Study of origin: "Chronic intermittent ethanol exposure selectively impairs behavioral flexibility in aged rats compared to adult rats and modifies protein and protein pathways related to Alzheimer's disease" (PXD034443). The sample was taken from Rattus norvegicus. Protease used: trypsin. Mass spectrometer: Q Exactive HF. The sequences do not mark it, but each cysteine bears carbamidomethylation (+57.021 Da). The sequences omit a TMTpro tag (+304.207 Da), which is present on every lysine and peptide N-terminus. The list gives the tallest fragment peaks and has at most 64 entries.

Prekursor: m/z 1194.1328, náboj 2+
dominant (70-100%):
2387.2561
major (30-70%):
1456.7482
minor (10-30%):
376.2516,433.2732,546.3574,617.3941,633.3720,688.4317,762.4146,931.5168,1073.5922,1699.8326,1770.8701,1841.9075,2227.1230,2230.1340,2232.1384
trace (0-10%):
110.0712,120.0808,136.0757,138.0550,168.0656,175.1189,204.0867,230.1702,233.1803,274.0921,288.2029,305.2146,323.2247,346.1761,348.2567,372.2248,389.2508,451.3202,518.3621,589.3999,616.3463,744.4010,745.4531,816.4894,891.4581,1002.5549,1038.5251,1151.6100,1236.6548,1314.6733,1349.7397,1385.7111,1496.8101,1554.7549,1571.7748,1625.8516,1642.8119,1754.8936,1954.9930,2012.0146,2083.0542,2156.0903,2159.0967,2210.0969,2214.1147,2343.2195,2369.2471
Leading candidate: AGLAAGADAAYIFEEPFTIR
P(correct): 99%
Could also be: -
Monoisotopic mass: 2386.2494 Da
Explained intensity: 83%
Species: Rattus norvegicus
Specificity: one end was not made by the enzyme
Residues whose order the peaks leave open: P16-F17
What each peak is: [(2387.2561, "parent"), (1456.7482, "y12"), (633.3720, "y5"), (617.3941, "b4"), (546.3574, "b3"), (1699.8326, "y15"), (1770.8701, "y16"), (376.2516, "b1"), (1841.9075, "y17"), (931.5168, "b8"), (762.4146, "y6"), (688.4317, "b5"), (1073.5922, "b10"), (433.2732, "b2"), (1236.6548, "b11"), (2012.0146, "y19"), (1038.5251, "y8"), (175.1189, "y1"), (1002.5549, "b9"), (518.3621, "a3"), (1571.7748, "y13"), (1314.6733, "y10"), (1151.6100, "y9"), (745.4531, "b6"), (305.2146, "whole tag"), (1349.7397, "b12"), (1385.7111, "y11"), (816.4894, "b7"), (348.2567, "a1"), (1642.8119, "y14"), (616.3463, "y5-NH3"), (1754.8936, "b15"), (120.0808, "F immonium"), (891.4581, "y7"), (136.0757, "Y immonium"), (1954.9930, "y18"), (1625.8516, "b14"), (1496.8101, "b13"), (346.1761, "int(PFT)"), (389.2508, "y3"), (744.4010, "y6-H2O"), (288.2029, "y2"), (1554.7549, "y13-NH3"), (372.2248, "y3-NH3"), (589.3999, "a4")]